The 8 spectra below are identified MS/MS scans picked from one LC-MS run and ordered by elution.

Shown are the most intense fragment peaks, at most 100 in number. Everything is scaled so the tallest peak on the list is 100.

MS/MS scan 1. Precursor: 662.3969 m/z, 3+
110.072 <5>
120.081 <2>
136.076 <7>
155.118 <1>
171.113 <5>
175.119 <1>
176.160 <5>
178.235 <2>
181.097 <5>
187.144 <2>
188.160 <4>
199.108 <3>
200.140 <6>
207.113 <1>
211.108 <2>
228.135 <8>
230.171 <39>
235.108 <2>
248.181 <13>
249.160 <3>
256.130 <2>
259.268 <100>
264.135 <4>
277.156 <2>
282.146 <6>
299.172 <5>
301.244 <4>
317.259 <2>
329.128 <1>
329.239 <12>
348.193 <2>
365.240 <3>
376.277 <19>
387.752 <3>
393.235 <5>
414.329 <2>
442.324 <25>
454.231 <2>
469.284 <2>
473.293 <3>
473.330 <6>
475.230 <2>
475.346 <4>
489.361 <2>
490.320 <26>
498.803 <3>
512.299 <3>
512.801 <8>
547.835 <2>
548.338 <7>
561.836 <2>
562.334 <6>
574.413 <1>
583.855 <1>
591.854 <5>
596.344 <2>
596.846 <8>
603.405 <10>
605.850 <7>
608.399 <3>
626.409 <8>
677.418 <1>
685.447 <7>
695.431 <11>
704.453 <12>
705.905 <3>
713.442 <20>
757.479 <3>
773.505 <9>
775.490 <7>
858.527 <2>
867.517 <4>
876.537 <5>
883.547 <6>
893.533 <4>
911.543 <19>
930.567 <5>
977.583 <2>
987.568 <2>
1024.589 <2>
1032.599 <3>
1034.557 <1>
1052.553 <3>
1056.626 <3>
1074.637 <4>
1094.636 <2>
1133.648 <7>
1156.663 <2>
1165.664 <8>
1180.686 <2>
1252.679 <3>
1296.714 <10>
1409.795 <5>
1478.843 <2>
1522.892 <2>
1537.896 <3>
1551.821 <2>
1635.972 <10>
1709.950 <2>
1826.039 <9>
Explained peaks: y1 at 376.277, y2 at 490.320, y3 at 603.405, y4 at 704.453, y5 at 775.490, y6 at 876.537, y7 at 977.583, y8 at 1074.637, b1 at 329.239, b2 at 442.324, b4 at 626.409, b5 at 713.442, b7 at 911.543, y2-NH3 at 473.293, y5-H2O at 757.479, y6-H2O at 858.527, y8-H2O at 1056.626, b4-H2O at 608.399, b5-H2O at 695.431, b7-H2O at 893.533, a1 at 301.244, a2 at 414.329, a5 at 685.447, a7 at 883.547, tag ion at 230.171
First choice: (tmt)-VLPSSPTPTTATINK(tmt)
Chance of being right: 99%
Theoretical neutral mass: 1984.1610 Da | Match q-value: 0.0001 | From protein: Dynamin-like protein A (dynA, P54159) | Residues: 637-651 | Organism: Bacillus subtilis | Neutral mass: 1984.169 Da

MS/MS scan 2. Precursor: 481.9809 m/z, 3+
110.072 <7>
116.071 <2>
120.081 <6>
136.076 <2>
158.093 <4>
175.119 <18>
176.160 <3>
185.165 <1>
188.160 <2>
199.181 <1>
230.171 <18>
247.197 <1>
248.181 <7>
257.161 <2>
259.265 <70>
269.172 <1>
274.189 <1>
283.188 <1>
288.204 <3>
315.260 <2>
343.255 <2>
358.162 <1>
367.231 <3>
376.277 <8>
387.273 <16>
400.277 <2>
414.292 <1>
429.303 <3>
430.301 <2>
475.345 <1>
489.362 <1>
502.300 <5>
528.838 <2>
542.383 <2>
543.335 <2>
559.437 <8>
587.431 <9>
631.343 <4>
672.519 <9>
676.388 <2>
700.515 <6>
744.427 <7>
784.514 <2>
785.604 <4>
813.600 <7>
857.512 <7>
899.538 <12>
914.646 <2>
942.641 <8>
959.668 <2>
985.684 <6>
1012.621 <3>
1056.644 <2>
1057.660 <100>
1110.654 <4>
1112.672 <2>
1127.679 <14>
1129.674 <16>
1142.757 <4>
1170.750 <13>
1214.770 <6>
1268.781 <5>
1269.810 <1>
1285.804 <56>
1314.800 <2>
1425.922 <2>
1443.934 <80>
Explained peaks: y1 at 175.119, y2 at 274.189, y3 at 387.273, y4 at 502.300, y5 at 631.343, y6 at 744.427, y7 at 857.512, b1 at 587.431, b2 at 700.515, b3 at 813.600, b4 at 942.641, b5 at 1057.660, b6 at 1170.750, y1-NH3 at 158.093, y2-NH3 at 257.161, a1 at 559.437, a2 at 672.519, a3 at 785.604, a4 at 914.646, a6 at 1142.757, parent at 1443.934, internal IED at 358.162, tag ion at 230.171
First choice: (tmt)-K(tmt)IIEDLVR
Chance of being right: 99%
Theoretical neutral mass: 1442.9226 Da | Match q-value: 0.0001 | From protein: Polyribonucleotide nucleotidyltransferase (pnp, P50849) | Residues: 611-618 | Organism: Bacillus subtilis | Neutral mass: 1442.921 Da

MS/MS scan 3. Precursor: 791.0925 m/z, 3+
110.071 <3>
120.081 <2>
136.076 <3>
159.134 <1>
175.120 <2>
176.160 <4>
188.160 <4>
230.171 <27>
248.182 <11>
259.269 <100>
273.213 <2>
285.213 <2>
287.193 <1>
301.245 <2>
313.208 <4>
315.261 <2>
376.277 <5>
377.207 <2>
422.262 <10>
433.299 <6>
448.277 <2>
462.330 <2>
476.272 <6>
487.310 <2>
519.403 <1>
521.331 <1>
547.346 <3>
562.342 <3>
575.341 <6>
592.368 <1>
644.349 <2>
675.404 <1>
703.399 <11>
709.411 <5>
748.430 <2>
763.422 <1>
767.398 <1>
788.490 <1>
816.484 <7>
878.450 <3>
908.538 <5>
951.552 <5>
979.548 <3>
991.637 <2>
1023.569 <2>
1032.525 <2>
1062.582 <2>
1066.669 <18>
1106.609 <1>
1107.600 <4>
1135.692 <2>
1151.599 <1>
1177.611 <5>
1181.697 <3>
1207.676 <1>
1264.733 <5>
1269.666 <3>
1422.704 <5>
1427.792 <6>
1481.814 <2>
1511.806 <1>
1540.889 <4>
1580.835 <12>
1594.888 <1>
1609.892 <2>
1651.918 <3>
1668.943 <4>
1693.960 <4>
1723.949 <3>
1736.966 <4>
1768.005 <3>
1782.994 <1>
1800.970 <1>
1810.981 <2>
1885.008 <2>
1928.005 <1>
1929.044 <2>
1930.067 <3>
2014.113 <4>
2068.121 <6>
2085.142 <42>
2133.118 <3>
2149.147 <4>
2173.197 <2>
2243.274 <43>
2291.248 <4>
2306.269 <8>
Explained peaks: y1 at 376.277, y2 at 433.299, y3 at 562.342, y4 at 709.411, y5 at 1066.669, y6 at 1181.697, b1 at 377.207, b4 at 767.398, y7-CH4SO at 1264.733, y8-CH4SO at 1427.792, y9-CH4SO at 1540.889, y10-CH4SO at 1668.943, y11-CH4SO at 1768.005, b2-CH4SO at 476.272, b3-CH4SO at 575.341, b4-CH4SO at 703.399, b5-CH4SO at 816.484, b6-CH4SO at 979.548, imm. F at 120.081, imm. Y at 136.076, tag ion at 230.171
First choice: (tmt)-M(ox)YVQLYM(ox)DK(tmt)FEGK(tmt)
Chance of being right: 90%
Theoretical neutral mass: 2370.2572 Da | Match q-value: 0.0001 | From protein: Uncharacterized membrane protein YlbC (ylbC, O34586) | Residues: 170-182 | Organism: Bacillus subtilis | Neutral mass: 2370.256 Da

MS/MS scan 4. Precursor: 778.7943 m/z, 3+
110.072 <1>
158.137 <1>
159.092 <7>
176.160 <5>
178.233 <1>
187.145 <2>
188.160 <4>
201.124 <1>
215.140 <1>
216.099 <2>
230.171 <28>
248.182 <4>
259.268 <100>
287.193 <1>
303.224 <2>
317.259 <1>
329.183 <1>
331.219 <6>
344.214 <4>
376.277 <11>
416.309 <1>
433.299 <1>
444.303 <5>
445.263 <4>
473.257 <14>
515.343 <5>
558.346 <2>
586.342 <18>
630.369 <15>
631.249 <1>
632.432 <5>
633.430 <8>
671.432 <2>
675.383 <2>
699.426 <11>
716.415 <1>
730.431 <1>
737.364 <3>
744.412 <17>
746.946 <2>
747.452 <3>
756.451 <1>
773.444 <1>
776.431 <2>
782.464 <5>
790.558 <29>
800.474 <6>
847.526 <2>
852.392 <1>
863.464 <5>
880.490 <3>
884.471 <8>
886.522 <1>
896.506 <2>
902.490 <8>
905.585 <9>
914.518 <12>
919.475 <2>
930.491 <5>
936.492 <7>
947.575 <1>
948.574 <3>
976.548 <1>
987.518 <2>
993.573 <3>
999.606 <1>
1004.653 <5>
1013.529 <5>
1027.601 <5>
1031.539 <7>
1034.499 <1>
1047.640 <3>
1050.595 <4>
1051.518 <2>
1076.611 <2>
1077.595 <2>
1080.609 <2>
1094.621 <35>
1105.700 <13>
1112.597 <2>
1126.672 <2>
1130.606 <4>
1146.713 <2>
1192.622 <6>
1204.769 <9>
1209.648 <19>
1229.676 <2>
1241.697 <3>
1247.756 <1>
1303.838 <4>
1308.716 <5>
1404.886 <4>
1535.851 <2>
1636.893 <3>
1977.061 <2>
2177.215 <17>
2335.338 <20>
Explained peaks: y1 at 376.277, y3 at 790.558, y4 at 905.585, y5 at 1004.653, y6 at 1105.700, y7 at 1204.769, y8 at 1303.838, y9 at 1404.886, b1 at 331.219, b2 at 444.303, b3 at 515.343, b4 at 630.369, b5 at 744.412, b6 at 930.491, b7 at 1031.539, b8 at 1130.606, b9 at 1229.676, y14-H2O²⁺ at 993.573, b7-H2O at 1013.529, b8-H2O at 1112.597, a1 at 303.224, a2 at 416.309, a5 at 716.415, a6 at 902.490, imm. W at 159.092, tag ion at 230.171
First choice: (tmt)-TLADNWTVVTVDGK(tmt)K(tmt)
Chance of being right: 99%
Theoretical neutral mass: 2333.3563 Da | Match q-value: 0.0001 | From protein: Methionine aminopeptidase 1 (map, P19994) | Residues: 213-227 | Organism: Bacillus subtilis | Neutral mass: 2333.361 Da

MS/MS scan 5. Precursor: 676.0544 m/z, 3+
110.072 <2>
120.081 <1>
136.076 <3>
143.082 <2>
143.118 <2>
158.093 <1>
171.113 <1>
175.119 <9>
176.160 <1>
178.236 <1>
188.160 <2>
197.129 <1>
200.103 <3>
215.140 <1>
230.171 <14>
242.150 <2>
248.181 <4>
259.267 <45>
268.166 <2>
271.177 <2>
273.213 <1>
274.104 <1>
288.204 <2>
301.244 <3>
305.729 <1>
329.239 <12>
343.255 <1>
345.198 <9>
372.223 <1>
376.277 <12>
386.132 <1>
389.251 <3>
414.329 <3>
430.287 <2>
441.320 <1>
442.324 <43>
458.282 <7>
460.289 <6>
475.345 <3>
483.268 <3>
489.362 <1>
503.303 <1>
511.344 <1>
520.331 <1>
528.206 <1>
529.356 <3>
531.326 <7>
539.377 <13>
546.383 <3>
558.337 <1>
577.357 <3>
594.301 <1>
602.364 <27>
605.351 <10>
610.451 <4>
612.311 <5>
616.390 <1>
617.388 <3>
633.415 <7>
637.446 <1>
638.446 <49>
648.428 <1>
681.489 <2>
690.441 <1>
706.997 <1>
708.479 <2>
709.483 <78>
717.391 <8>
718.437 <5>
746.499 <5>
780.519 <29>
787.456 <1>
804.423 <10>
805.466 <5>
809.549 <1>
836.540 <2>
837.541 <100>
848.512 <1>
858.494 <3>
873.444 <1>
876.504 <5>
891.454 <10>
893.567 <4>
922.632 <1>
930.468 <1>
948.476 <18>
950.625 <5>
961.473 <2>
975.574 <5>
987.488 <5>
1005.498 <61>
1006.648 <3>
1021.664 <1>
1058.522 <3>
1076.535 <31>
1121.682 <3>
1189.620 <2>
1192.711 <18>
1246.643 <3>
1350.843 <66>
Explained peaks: y1 at 175.119, y2 at 288.204, y3 at 389.251, y4 at 460.289, y5 at 531.326, y6 at 602.364, y7 at 717.391, y8 at 804.423, y9 at 891.454, y10 at 948.476, y11 at 1005.498, y12 at 1076.535, y13 at 1189.620, y14 at 1246.643, b1 at 329.239, b2 at 442.324, b3 at 539.377, b4 at 638.446, b5 at 709.483, b6 at 780.519, b7 at 837.541, b8 at 950.625, b9 at 1021.664, y1-NH3 at 158.093, y2-NH3 at 271.177, y3-NH3 at 372.223, y9-H2O at 873.444, y10-H2O at 930.468, y11-H2O at 987.488, y12-H2O at 1058.522, a1 at 301.244, a2 at 414.329, a4 at 610.451, a5 at 681.489, a7 at 809.549, a8 at 922.632, internal AA at 143.082, internal VA-CO at 143.118, internal VA at 171.113, internal PV at 197.129, internal AAG at 200.103, internal TL at 215.140, internal VAA at 242.150, internal PVA at 268.166, internal SDA at 274.104, tag ion at 230.171
First choice: (tmt)-VIPVAAGLAGGSSDAAATLR
Chance of being right: 99%
Theoretical neutral mass: 2025.1421 Da | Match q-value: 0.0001 | From protein: 4-diphosphocytidyl-2-C-methyl-D-erythritol kinase (ispE, P37550) | Residues: 92-111 | Organism: Bacillus subtilis | Neutral mass: 2025.141 Da
Looks chimeric with: (tmt)-TATIYM(ox)TFENSK(tmt)EWGSK(tmt) [z=4] - y1 at 376.277, b3 at 503.303, y3 at 520.331, b4 at 616.390, y6 at 1192.711

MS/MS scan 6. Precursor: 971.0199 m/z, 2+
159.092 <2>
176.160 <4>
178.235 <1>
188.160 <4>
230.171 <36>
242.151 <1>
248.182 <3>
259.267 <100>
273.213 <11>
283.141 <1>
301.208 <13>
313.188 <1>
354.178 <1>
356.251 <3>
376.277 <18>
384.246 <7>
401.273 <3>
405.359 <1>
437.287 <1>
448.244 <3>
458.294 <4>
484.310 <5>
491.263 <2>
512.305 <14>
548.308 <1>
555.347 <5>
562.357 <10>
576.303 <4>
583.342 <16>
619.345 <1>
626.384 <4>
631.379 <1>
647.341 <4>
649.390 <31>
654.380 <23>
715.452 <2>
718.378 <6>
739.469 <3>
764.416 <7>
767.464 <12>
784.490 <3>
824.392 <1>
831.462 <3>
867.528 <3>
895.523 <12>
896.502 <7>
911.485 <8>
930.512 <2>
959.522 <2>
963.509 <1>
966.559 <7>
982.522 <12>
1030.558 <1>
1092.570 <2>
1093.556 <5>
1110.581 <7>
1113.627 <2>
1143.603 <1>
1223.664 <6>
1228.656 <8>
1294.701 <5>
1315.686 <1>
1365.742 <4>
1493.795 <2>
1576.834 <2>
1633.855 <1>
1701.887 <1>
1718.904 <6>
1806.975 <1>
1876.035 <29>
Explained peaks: y1 at 376.277, y2 at 562.357, y3 at 649.390, y4 at 764.416, y5 at 911.485, y6 at 982.522, y7 at 1110.581, y8 at 1223.664, y9 at 1294.701, y10 at 1365.742, y11 at 1493.795, b1 at 301.208, b2 at 448.244, b3 at 576.303, b4 at 647.341, b5 at 718.378, b6 at 831.462, b7 at 959.522, b8 at 1030.558, y3-H2O at 631.379, y7-H2O at 1092.570, y7-NH3 at 1093.556, y12-CH4SO at 1576.834, b2-CH4SO at 384.246, b3-CH4SO at 512.305, b4-CH4SO at 583.342, b5-CH4SO at 654.380, b6-CH4SO at 767.464, b7-CH4SO at 895.523, b8-CH4SO at 966.559, b9-CH4SO at 1113.627, b10-CH4SO at 1228.656, b11-CH4SO at 1315.686, a1 at 273.213, a3 at 548.308, a4 at 619.345, internal ALQ at 313.188, imm. W at 159.092, tag ion at 230.171
First choice: (tmt)-AM(ox)QAALQAFDSWK(tmt)
Chance of being right: 99%
Theoretical neutral mass: 1940.0232 Da | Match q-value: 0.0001 | From protein: 1-pyrroline-5-carboxylate dehydrogenase (rocA, P39634) | Residues: 78-90 | Organism: Bacillus subtilis | Neutral mass: 1940.025 Da

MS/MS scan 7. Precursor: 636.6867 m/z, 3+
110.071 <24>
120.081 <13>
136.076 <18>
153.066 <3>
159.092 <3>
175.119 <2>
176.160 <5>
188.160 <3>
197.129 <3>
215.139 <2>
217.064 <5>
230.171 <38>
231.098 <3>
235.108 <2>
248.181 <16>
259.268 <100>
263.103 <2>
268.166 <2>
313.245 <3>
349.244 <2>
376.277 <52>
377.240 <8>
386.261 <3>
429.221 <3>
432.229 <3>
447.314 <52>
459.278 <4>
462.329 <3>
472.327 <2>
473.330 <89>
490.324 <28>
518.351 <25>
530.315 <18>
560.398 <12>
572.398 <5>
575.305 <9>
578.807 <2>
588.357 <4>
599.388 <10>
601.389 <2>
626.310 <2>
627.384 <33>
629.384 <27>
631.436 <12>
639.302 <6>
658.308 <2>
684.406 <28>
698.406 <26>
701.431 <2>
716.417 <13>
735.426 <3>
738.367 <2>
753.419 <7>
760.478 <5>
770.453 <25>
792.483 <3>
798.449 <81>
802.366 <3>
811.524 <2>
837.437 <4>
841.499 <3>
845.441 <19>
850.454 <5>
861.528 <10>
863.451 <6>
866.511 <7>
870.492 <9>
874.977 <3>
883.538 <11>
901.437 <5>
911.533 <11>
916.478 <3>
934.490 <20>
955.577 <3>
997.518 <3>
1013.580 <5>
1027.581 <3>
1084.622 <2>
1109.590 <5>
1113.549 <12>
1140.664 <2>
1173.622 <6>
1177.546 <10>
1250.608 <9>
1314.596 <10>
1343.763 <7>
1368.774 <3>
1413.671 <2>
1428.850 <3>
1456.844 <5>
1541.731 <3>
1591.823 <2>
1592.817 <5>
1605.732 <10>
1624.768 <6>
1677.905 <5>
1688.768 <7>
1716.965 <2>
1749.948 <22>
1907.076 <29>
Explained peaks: y1 at 376.277, y2 at 473.330, y3 at 588.357, y4 at 735.426, y5 at 850.454, y6 at 997.518, b1 at 377.240, b2 at 490.324, b3 at 627.384, b4 at 684.406, b5 at 798.449, b6 at 911.533, b8 at 1173.622, b8-NH3²⁺ at 578.807, a1 at 349.244, a2 at 462.329, a3 at 599.388, a5 at 770.453, a6 at 883.538, imm. H at 110.071, imm. F at 120.081, tag ion at 230.171
First choice: (tmt)-FLHGNLFDFDPK(tmt)
Chance of being right: 99%
Theoretical neutral mass: 1907.0347 Da | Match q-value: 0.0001 | From protein: Isoleucine--tRNA ligase (ileS, Q45477) | Residues: 653-664 | Organism: Bacillus subtilis | Neutral mass: 1907.038 Da

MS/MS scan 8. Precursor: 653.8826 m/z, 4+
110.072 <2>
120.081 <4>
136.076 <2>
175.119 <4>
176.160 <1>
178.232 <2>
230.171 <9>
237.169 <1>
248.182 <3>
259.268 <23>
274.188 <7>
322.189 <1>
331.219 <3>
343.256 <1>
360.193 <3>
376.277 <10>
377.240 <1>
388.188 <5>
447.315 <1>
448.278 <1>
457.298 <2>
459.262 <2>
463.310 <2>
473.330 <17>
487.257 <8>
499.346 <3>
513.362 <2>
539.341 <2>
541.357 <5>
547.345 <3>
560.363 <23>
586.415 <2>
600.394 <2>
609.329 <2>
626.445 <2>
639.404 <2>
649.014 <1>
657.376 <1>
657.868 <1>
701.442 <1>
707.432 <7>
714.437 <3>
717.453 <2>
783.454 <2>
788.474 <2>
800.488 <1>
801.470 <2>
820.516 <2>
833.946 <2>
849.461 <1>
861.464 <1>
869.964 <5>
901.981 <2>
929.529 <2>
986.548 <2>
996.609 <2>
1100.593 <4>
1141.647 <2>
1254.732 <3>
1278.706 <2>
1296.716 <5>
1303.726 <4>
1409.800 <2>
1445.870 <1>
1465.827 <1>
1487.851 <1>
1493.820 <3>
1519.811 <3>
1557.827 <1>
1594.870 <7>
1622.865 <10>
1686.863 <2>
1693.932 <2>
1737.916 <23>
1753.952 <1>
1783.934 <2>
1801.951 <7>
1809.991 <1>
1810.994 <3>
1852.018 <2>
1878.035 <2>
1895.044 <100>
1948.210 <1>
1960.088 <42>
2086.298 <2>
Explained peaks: y1 at 376.277, y2 at 473.330, y2²⁺ at 237.169, y3 at 586.415, y4 at 701.442, y5 at 788.474, b1 at 343.256, b3 at 499.346, b4 at 600.394, b6 at 714.437, b7 at 801.470, b8 at 929.529, b9 at 986.548, b11 at 1100.593, b5-H2O at 639.404, b7-H2O at 783.454, b13-H2O at 1296.716, b14-H2O at 1409.800, b20-NH3 at 1895.044, tag ion at 230.171
First choice: (tmt)-IGVTGGSQGGGLTIAAAALSDIPK(tmt)
Chance of being right: 99%
Theoretical neutral mass: 2611.4951 Da | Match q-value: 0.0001 | From protein: Cephalosporin-C deacetylase (cah, P94388) | Residues: 175-198 | Organism: Bacillus subtilis | Neutral mass: 2611.501 Da

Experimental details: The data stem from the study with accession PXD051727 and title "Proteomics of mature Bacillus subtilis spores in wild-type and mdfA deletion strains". The specimen is from Bacillus subtilis PY79. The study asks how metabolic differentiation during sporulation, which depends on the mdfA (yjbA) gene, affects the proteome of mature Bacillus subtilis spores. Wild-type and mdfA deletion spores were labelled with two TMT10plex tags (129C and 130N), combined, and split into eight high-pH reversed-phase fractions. The sample: strain: PY79; material: mature spores; extract: high pH reversed-phase peptide fraction; fraction: 6. The protein sample was treated with trypsin for digestion. The instrument in this experiment was Orbitrap Fusion.